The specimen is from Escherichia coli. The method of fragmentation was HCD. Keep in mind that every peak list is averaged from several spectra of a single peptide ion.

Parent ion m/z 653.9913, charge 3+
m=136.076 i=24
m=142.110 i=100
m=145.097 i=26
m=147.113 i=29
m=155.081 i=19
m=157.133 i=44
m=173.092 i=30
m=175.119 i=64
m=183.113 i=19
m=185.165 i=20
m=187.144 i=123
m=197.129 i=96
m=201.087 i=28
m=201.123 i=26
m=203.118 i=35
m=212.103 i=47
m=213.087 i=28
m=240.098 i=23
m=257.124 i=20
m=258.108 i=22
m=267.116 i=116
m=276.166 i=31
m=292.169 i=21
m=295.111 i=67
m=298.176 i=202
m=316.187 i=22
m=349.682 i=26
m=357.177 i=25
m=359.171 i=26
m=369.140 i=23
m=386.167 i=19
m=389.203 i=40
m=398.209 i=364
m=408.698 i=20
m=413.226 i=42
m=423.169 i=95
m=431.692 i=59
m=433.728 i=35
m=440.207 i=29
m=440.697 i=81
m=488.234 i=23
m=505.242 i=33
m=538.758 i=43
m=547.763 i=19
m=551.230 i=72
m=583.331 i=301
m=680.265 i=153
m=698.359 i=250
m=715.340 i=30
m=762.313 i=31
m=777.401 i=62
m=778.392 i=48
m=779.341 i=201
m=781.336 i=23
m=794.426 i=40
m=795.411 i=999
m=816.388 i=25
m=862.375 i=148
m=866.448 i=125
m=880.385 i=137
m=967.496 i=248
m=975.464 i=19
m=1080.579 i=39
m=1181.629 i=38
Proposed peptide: M(ox)FQQEVTITAPN(deam)GLHTR
Confidence in the match: very high, 99%
Mods: oxidation on M1 and deamidation on N12 | Formula: C84H134N24O28S | Calculated mass: 1958.9520 Da | Cleavages seen: 14 of 16 | Protein's organism: Escherichia coli | Order taken from the database: M1-F2, G13-L14
Fragment matches: 795.41 (y7) | 398.21 (y7++) | 583.33 (y5) | 698.36 (y6) | 967.50 (y9) | 298.18 (int(TIT-H2O)) | 779.34 (b6) | 680.27 (b5) | 862.38 (b7-H2O) | 880.39 (b7) | 866.45 (y8) | 267.12 (a2) | 423.17 (b3) | 551.23 (b4) | 295.11 (b2) | 175.12 (y1) | 777.40 (y7-H2O) | 778.39 (y7-NH3) | 413.23 (y3) | 389.20 (y7-H2O++) | 1080.58 (y10) | 1181.63 (y11) | 433.73 (y8++) | 762.31 (b6-NH3) | 276.17 (y2) | 173.09 (int(TA)) | 715.34 (b6-CH4SO) | 213.09 (int(PN(deam))) | 359.17 (b3-CH4SO) | 145.10 (int(TA-CO)) | 349.68 (y6++) | 201.12 (int(VT)) | 816.39 (b7-CH4SO) | 357.18 (int(QEV)) | 240.10 (int(QE-H2O)) | 316.19 (int(TIT)) | 258.11 (int(QE)) | 292.17 (y5++) | 257.12 (int(QQ)) | 386.17 (int(QQE)) | 183.11 (int(VT-H2O)) | 155.08 (int(TA-H2O)) | 975.46 (b8-H2O)